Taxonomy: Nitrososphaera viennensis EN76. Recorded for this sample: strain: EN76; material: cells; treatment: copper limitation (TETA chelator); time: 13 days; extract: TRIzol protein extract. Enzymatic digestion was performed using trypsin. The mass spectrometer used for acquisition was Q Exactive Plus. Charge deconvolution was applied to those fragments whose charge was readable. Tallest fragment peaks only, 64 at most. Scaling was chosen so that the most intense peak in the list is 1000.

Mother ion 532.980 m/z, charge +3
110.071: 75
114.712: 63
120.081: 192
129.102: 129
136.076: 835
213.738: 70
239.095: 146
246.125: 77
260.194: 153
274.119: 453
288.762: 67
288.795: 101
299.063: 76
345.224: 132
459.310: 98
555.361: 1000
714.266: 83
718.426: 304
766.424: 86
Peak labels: y3 +LGR at 345.22; y5 +PL at 555.36; y6 +Y at 718.43; b7 at 766.42; imm. Y at 136.08
Proposed sequence: WKPSPGLIYPLLGR
How sure: highly likely, 90%
Mods: none; Stretches of unproven order: W1-L7, P10-L11, L12-R14